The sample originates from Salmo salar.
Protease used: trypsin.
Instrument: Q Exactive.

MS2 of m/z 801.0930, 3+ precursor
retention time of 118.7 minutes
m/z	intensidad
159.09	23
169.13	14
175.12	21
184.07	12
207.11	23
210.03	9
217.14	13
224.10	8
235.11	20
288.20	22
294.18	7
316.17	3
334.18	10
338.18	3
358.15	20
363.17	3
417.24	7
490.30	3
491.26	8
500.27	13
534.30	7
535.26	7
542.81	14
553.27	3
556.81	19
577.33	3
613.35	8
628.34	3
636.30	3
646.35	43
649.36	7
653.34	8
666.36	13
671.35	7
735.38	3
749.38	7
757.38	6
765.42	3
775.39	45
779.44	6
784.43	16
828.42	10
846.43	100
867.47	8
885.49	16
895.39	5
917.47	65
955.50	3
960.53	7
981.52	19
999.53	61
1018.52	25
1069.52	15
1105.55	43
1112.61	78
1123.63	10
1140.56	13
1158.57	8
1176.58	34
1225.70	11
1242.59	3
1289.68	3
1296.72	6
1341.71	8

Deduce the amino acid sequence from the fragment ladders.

Since the precursor at m/z 801.0930 has charge 3+, its neutral mass is 2400.257 Da.

Starting from water plus a proton (19.018), the y series reads from the C-terminus:
y1 175.12: +156.10 = R
y2 288.20: +113.08 = L/I
y3 417.24: +129.04 = E
y5 646.35: +229.11 = a gap, perhaps Q + T
y6 775.39: +129.04 = E
y7 846.43: +71.04 = A
y8 917.47: +71.04 = A
y9 1018.52: +101.05 = T
y10 1105.55: +87.03 = S
y11 1176.58: +71.03 = A
y12 1289.68: +113.10 = L/I
Difference between MH+ and the last y ion: 1111.58 = a stretch of undetermined residues

The b-ion series, read from the N-terminus, with a start of 1.007 (one proton):
b2 235.11: +234.10 = a gap, perhaps A + Y, or F + S, or H + P
b3 334.18: +99.07 = V
b5 534.30: +200.12 = a gap, perhaps L/I + S, or T + V
b6 671.35: +137.05 = H
b7 784.43: +113.08 = L/I
b8 885.49: +101.06 = T
b9 999.53: +114.04 = N
b10 1112.61: +113.08 = L/I
b11 1225.70: +113.09 = L/I
b12 1296.72: +71.02 = A

These singly charged ions give only part of the sequence: [gap 234.10]V[gap 200.12]HLTNLLASTAAE[gap 229.11]ELR. L stands for leucine or isoleucine, which have the same mass.

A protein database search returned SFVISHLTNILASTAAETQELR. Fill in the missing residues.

The gap of 234.10 is SF, calculated 234.100.
The gap of 200.12 is IS, calculated 200.116.
The gap of 229.11 is TQ, calculated 229.106.
The whole peptide comes to 2400.265 Da, against 2400.257 measured.

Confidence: confident, 99%
Peak annotations: 846.43 (y7), 1112.61 (b10), 917.47 (y8), 999.53 (b9), 775.39 (y6), 1105.55 (y10), 646.35 (y5), 1176.58 (y11), 1018.52 (y9), 207.11 (a2), 288.20 (y2), 175.12 (y1), 235.11 (b2), 556.81 (b10 2+), 981.52 (b9-H2O), 885.49 (b8), 784.43 (b7), 500.27 (b9 2+), 1225.70 (b11), 828.42 (y7-H2O), 334.18 (b3), 613.35 (b11 2+), 653.34 (b6-H2O), 867.47 (b8-H2O), 491.26 (b9-H2O 2+), 1158.57 (y11-H2O), 417.24 (y3), 534.30 (b5), 671.35 (b6), 757.38 (y6-H2O), 1296.72 (b12), 338.18 (int(ISH)), 553.27 (y10 2+), 628.34 (y5-H2O), 1289.68 (y12), 316.17 (b3-H2O)